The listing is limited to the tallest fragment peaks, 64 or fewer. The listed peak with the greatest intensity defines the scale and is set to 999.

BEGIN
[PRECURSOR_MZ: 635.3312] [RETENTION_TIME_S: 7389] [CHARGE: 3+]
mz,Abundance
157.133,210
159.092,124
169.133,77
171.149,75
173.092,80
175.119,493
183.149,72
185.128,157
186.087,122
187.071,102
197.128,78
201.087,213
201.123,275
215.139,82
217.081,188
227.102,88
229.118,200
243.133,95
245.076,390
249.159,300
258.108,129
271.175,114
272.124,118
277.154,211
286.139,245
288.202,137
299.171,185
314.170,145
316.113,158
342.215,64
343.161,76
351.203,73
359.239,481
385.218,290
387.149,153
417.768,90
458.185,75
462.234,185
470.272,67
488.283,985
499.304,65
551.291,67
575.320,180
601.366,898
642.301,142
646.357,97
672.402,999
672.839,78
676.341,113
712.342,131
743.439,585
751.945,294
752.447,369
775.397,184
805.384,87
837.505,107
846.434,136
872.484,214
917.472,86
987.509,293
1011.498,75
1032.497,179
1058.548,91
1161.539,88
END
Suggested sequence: YLGQIAEAADEAAIEAIR
Chance of being right: 0.99
Close rivals: none
Modified residues: none
Calculated mass: 1902.9687 Da
Mass error: +1.6 ppm
Explained intensity: 75%
Bonds covered: 15 of 17
Taxon: Ruegeria pomeroyi
Observed mass: 1902.972 Da
Annotation:
- y6, 672.402
- y4, 488.283
- y5, 601.366
- y7, 743.439
- y1, 175.119
- y3, 359.239
- internal-DE, 245.076
- a2, 249.159
- y9, 987.509
- y8, 872.484
- internal-AE, 201.087
- b2, 277.154
- internal-IA-CO, 157.133
- internal-DE-CO, 217.081
- b4, 462.234
- internal-LGQ, 299.171
- b7, 775.397
- b5, 575.320
- b10, 1032.497
- internal-ADE, 316.113
- internal-IA, 185.128
- internal-EAAD, 387.149
- internal-IAE, 314.170
- y2, 288.202
- b8, 846.434
- internal-AAD, 258.108
- internal-GQ, 186.087
- internal-AEA, 272.124
- y2-NH3, 271.175
- internal-AD, 187.071
- b6, 646.357
- internal-IE, 243.133
- y10, 1058.548
- b11, 1161.539
- b9, 917.472
- internal-IE-CO, 215.139
- internal-AE-CO, 173.092
- internal-AEAA, 343.161
- y4-H2O, 470.272
- y3-NH3, 342.215

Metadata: Organisms in this study: Alteromonas macleodii and Ruegeria pomeroyi DSS-3. Experimental condition: strain: DSS-3; material: cells; medium: glucose + acetate. Enzyme: trypsin. Tandem mass spectra were obtained on Orbitrap Fusion.